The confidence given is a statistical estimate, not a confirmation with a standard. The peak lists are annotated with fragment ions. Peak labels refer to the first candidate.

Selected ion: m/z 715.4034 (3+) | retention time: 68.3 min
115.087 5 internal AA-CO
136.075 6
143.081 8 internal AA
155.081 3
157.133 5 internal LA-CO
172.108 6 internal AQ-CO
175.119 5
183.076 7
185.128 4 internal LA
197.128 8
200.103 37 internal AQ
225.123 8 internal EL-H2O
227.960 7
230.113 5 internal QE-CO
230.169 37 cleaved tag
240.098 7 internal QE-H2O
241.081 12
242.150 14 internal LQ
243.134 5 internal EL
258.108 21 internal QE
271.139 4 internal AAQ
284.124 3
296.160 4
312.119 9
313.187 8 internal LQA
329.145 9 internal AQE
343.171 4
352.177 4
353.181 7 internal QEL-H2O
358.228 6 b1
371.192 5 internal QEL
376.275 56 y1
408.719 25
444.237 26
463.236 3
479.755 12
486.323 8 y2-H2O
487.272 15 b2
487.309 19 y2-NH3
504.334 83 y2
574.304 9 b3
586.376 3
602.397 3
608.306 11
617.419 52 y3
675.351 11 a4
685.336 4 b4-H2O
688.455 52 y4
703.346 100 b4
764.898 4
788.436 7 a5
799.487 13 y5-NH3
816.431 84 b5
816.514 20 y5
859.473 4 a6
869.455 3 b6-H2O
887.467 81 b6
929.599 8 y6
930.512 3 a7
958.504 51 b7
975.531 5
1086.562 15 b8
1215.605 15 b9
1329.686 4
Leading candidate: [TMT6plex]-QESELAAQELQAIQK[TMT6plex]
Conf.: 99%
PTMs: a TMT 6/10/11-plex tag on the N-terminus and a TMT 6/10/11-plex tag on K15 | Chemical formula: C87[13C]8H160N22[15N]2O31 | Theoretical neutral mass: 2143.1890 Da | Precursor error: -0.3 ppm | Cleavages seen: 14 of 14 | Source protein: Uncharacterized protein CG45076 (CG45076, C0HK92) | Measured neutral mass: 2143.188 Da

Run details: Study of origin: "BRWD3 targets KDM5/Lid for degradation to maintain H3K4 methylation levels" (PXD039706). Source species: Drosophila melanogaster. Proteolysis: trypsin. Instrument: Orbitrap Fusion (fragmentation by HCD).